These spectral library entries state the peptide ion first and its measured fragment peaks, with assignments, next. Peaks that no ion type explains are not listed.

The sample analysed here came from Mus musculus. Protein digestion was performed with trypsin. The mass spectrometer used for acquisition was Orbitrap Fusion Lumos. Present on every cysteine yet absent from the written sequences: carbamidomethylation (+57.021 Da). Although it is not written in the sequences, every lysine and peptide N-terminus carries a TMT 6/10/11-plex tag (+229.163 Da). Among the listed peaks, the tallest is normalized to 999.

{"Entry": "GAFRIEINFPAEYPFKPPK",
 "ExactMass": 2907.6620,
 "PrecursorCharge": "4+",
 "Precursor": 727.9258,
 "ions": [[120.081, 255, "imm F"], [136.076, 195, "imm Y"], [141.103, 71, "internal PA-CO"], [169.098, 139, "internal PA"], [230.171, 999, "tag ion"], [298.141, 162, "internal PAE"], [331.204, 77, "b4++"], [358.230, 52, "b2"], [376.277, 730, "y1"], [452.267, 115, "b6++"], [461.204, 62, "internal PAEY"], [464.324, 81, "y4++"], [473.330, 480, "y2"], [552.372, 49, "y3-H2O"], [565.831, 279, "b8++"], [570.382, 968, "y3"], [586.385, 228, "y6++"], [602.388, 185, "internal PFK"], [639.365, 209, "b9++"], [644.373, 166, "b4-NH3"], [667.917, 78, "y7++"], [687.892, 108, "b10++"], [723.410, 214, "b11++"], [757.457, 94, "b5-NH3"], [765.451, 60, "internal YPFK"], [780.437, 70, "b16+++"], [787.931, 442, "b12++"], [816.483, 66, "y10++"], [816.984, 80, "y10++ iso1"], [869.463, 104, "b13++"], [869.965, 137, "b13++ iso1"], [886.500, 194, "b6-NH3"], [903.526, 50, "b6"], [927.640, 51, "y4"], [999.584, 62, "b7-NH3"], [1113.627, 80, "b8-NH3"], [1130.653, 96, "b8"], [1171.761, 65, "y6"], [1249.727, 156, "a9"], [1277.721, 81, "b9"], [1546.858, 53, "a12"], [1547.863, 59, "a12 iso1"], [1574.855, 124, "b12"]]}
Probability correct: 0.99

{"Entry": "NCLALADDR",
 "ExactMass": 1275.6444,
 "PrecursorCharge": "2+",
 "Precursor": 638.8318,
 "ions": [[157.134, 23, "internal LA-CO"], [158.093, 102, "y1-NH3"], [175.119, 599, "y1"], [185.129, 32, "internal LA"], [230.171, 999, "tag ion"], [272.136, 23, "y2-H2O"], [273.120, 103, "y2-NH3"], [290.146, 692, "y2"], [316.219, 31, "a1"], [344.214, 114, "b1"], [345.159, 48, "internal CLA"], [388.147, 25, "y3-NH3"], [405.173, 23, "y3"], [476.250, 80, "a2"], [504.244, 242, "b2"], [589.295, 25, "y5"], [589.334, 79, "a3"], [617.328, 175, "b3"], [660.332, 33, "y6"], [660.372, 22, "a4"], [688.365, 303, "b4"], [773.414, 25, "y7"], [801.450, 99, "b5"], [872.486, 42, "b6"], [933.445, 47, "y8"], [987.513, 105, "b7"], [1102.537, 30, "b8"]]}
Probability correct: 0.99

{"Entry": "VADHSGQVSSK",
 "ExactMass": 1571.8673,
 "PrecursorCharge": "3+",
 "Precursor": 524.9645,
 "ions": [[158.093, 36, "internal GQ-CO"], [186.088, 36, "internal GQ"], [230.171, 715, "tag ion"], [301.244, 81, "a1"], [317.680, 47, "b4-H2O++"], [326.685, 289, "b4++"], [329.239, 88, "b1"], [361.196, 186, "b5-H2O++"], [370.201, 158, "b5++"], [376.277, 312, "y1"], [389.707, 276, "b6-H2O++"], [398.712, 148, "b6++"], [400.276, 68, "b2"], [453.736, 82, "b7-H2O++"], [462.741, 165, "b7++"], [463.308, 298, "y2"], [515.303, 999, "b3"], [532.330, 37, "y3-H2O"], [550.340, 707, "y3"], [624.366, 59, "a4"], [649.409, 246, "y4"], [652.362, 130, "b4"], [739.391, 51, "b5"], [760.440, 53, "y5-NH3"], [796.414, 68, "b6"], [834.487, 80, "y6"], [921.520, 45, "y7"]]}
Probability correct: 0.99